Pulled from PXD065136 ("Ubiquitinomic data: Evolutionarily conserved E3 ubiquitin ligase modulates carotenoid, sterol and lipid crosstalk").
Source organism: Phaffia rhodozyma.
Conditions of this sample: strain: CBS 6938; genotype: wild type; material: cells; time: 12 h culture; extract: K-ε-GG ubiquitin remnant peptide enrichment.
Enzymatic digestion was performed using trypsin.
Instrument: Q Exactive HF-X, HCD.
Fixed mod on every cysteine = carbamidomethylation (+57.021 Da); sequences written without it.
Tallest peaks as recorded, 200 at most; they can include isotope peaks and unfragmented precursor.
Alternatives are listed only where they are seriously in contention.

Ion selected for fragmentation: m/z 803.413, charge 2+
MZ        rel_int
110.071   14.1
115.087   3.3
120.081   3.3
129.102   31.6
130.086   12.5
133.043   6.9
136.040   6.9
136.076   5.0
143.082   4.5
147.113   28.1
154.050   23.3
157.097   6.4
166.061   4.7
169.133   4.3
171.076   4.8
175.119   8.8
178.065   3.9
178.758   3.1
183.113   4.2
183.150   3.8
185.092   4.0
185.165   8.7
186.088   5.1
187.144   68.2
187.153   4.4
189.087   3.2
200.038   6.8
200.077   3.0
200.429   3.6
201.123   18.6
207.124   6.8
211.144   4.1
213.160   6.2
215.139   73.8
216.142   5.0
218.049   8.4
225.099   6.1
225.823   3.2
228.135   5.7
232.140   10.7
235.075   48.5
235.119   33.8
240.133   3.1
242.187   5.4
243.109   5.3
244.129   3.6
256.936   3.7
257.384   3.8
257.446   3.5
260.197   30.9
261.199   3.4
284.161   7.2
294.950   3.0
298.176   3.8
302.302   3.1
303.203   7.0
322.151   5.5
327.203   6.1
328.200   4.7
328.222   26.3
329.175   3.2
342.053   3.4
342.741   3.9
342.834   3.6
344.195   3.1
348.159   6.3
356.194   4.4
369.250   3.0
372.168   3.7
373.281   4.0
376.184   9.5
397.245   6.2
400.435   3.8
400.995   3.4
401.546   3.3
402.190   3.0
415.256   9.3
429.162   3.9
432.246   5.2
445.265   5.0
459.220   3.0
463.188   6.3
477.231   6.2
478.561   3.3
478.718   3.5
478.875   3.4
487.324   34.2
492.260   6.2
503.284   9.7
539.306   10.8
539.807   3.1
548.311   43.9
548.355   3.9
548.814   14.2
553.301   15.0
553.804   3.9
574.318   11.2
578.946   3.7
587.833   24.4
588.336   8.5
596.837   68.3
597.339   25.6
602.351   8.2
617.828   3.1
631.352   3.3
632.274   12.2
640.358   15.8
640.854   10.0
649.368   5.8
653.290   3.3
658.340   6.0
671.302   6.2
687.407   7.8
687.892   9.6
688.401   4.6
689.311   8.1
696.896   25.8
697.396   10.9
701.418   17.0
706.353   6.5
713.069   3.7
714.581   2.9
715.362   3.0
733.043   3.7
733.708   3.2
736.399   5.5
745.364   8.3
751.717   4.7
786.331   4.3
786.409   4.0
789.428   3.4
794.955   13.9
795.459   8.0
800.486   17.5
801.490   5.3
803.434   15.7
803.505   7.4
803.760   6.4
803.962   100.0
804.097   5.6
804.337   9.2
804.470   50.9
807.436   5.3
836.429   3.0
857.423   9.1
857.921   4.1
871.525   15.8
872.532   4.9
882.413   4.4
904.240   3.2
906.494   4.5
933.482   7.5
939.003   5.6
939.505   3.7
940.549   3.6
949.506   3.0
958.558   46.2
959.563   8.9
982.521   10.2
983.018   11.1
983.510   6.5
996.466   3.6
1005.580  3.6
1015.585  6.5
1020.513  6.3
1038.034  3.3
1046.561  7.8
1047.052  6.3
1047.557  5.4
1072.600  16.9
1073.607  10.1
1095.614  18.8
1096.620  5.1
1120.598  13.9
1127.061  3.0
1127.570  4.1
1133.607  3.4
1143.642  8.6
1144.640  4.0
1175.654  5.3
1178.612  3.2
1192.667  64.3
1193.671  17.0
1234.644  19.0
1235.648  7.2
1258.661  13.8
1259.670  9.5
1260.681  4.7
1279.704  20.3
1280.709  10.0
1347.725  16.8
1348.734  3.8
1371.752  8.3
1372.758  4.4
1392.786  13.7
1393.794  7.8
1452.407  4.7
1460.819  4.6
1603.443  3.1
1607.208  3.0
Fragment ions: [(147.113, "y1+"), (303.203, "y3+"), (432.246, "y4+"), (503.284, "y5+"), (574.318, "y6+"), (687.407, "y7+"), (800.486, "y8+"), (1015.585, "y10+"), (1072.600, "y11+"), (1143.642, "y12+"), (1258.661, "y13+"), (1371.752, "y14+"), (235.075, "b2+"), (348.159, "b3+"), (463.188, "b4+"), (129.102, "y1-H2O+"), (130.086, "y1-NH3+"), (171.076, "b2-CH4SO+"), (284.161, "b3-CH4SO+"), (801.490, "y8+ M+1"), (1073.607, "y11+ M+1"), (1144.640, "y12+ M+1"), (1259.670, "y13+ M+1"), (1260.681, "y13+ M+2"), (1372.758, "y14+ M+1")]
Peptide matches:
1. SM[+15.9949]IDAGSQIIAAEGVK, confident
Modified residues: oxidation on M2
Chemical formula: C67H116N18O25S
Share of listed intensity explained: 14%
Backbone bonds with an ion: 12 of 15
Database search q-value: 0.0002
Neutral mass: 1604.811 Da